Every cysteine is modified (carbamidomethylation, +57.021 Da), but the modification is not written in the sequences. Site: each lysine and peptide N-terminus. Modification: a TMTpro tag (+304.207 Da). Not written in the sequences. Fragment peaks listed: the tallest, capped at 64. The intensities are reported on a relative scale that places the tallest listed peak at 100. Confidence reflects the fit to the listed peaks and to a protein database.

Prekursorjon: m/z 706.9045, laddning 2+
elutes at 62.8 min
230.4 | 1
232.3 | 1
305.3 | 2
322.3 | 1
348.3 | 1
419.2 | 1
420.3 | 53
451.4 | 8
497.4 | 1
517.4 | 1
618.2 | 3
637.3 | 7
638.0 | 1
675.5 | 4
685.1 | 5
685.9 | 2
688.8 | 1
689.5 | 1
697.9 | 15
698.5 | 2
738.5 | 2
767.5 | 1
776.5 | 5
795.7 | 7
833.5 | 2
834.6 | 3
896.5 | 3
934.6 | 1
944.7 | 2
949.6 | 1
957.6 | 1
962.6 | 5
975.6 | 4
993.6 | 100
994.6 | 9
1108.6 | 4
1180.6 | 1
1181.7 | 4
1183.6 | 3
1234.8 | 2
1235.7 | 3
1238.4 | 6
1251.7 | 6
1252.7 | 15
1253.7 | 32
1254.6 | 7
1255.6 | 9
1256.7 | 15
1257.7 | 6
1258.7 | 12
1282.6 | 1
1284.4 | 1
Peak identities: y1 +K 451.4 | y2 +W 637.3 | y4 +GT 795.7 | y5 +T 896.5 | y6 +P 993.6 | b1 +D 420.3 | b3 +PT 618.2 | b4 +G 675.5 | b5 +T 776.5 | b6 +W 962.6 | y6-H2O 975.6 | precursor-H2O++ 697.9 | y6 isotope 994.6
Peptide candidates:
1. DPTGTWK: 0.99
Modified residues: only the fixed ones
Calculated monoisotopic mass: 1411.7957 Da
Mass error: -0.9 ppm
Intensity explained: 57%
Protein match: Cone-rod homeobox protein (Crx, O54751)

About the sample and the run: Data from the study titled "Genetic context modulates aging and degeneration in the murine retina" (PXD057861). Organism of origin: Mus musculus. Conditions of this sample: material: retina; mixed conditions: nine mouse strains at 4, 12 and 18 months, both sexes, plus pooled carrier channel. Digestion: trypsin. Peptides were fragmented with CID and the spectra were recorded on Orbitrap Eclipse. MS2 resolution: low (0.5 m/z tolerance).